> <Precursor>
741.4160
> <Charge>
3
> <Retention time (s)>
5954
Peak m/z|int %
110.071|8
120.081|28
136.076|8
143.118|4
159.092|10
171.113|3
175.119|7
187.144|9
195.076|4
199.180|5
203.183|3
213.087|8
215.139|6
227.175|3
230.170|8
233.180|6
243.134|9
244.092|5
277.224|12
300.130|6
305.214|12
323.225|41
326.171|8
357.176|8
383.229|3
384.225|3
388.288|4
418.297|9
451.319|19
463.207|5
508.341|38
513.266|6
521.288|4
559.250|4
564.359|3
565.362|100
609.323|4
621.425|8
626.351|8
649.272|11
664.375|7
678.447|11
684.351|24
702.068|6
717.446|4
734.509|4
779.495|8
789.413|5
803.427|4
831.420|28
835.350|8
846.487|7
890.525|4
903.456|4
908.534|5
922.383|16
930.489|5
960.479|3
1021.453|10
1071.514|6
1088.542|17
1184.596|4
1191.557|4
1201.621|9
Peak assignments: 451.319 (y1+) | 508.341 (y2+) | 565.362 (y3+) | 678.447 (y4+) | 779.495 (y5+) | 908.534 (y6+) | 384.225 (b4+) | 513.266 (b5+) | 626.351 (b6+) | 789.413 (b7+) | 903.456 (b8+) | 960.479 (b9+) | 1088.542 (b10+) | 1201.621 (b11+) | 890.525 (y6-H2O+) | 846.487 (y13-H2O++) | 609.323 (b6-NH3+) | 1071.514 (b10-NH3+) | 1184.596 (b11-NH3+) | 143.118 (int(GL-CO)) | 171.113 (int(GL)) | 187.144 (int(TI-CO)) | 199.180 (int(IL-CO)) | 215.139 (int(TI)) | 227.175 (int(IL)) | 243.134 (int(EL)) | 244.092 (int(NE)) | 300.130 (int(NGQ)) | 357.176 (int(LNE)) | 136.076 (Imm-Y) | 305.214 (whole tag)
Possible identities:
  VGLNELYNGQILETIGGK[TMTpro] (99%)
Elemental formula: C93[13C]7H165N23[15N]2O31
Theoretical neutral mass: 2221.2279 Da
Matched intensity: 52%
Backbone bonds with an ion: 14 of 17
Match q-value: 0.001
Taxon: Homo sapiens

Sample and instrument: The sample was prepared from Homo sapiens. The digest was prepared with trypsin. The measurements used Orbitrap Exploris 480 as the mass spectrometer and HCD for fragmentation.